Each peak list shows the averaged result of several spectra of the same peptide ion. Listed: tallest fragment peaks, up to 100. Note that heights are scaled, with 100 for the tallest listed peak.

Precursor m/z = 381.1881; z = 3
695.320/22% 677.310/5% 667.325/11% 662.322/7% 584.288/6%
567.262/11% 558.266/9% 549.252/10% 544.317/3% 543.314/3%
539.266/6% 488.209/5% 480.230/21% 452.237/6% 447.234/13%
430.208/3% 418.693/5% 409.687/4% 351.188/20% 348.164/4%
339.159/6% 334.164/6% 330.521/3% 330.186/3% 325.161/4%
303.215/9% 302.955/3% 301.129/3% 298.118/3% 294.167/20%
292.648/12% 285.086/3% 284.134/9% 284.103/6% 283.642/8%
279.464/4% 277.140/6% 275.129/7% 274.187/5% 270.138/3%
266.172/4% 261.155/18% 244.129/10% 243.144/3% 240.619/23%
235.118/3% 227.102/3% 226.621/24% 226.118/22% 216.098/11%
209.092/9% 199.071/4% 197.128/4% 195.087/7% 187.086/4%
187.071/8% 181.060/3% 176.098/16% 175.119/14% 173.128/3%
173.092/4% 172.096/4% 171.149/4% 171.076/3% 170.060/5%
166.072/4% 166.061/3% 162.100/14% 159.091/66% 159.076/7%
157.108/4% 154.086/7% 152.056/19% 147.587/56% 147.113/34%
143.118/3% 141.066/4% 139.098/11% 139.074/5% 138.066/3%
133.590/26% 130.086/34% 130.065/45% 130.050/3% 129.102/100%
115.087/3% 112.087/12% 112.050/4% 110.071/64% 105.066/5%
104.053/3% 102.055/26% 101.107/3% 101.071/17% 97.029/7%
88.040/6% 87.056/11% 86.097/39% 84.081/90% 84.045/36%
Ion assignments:
| m/z | ion |
|---|---|
| 147.113 | y1 +K |
| 261.155 | y2 +N |
| 447.234 | y3 +W |
| 662.322 | y5 +SQ |
| 294.167 | b2 +RH |
| 147.587 | b2++ |
| 351.188 | b3 +G |
| 176.098 | b3++ |
| 480.230 | b4 +E |
| 240.619 | b4++ |
| 567.262 | b5 +S |
| 284.134 | b5++ |
| 695.320 | b6 +Q |
| 348.164 | b6++ |
| 129.102 | y1-H2O |
| 130.086 | y1-NH3 |
| 243.144 | y2-H2O |
| 244.129 | y2-NH3 |
| 430.208 | y3-NH3 |
| 558.266 | y4-NH3 |
| 277.140 | b2-NH3 |
| 139.074 | b2-NH3++ |
| 334.164 | b3-NH3 |
| 549.252 | b5-H2O |
| 275.129 | b5-H2O++ |
| 677.310 | b6-H2O |
| 339.159 | b6-H2O++ |
| 266.172 | a2 |
| 452.237 | a4 |
| 539.266 | a5 |
| 667.325 | a6 |
| 84.045 | immonium E-H2O |
| 84.081 | immonium K-NH3 |
| 87.056 | immonium N |
| 101.071 | immonium Q |
| 101.107 | immonium K |
| 102.055 | immonium E |
| 110.071 | immonium H |
| 112.087 | immonium R-NH3 |
| 159.091 | immonium W |
Interpretation: RHGESQWNK - firm
Theoretical neutral mass: 1140.5425 Da | Matched intensity: 65% | Cleavages seen: 7 of 8 | Protein match: 2,3-bisphosphoglycerate-dependent phosphoglycerate mutase (gpmA, P62707)

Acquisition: Species sampled: Escherichia coli. Fragmented by HCD.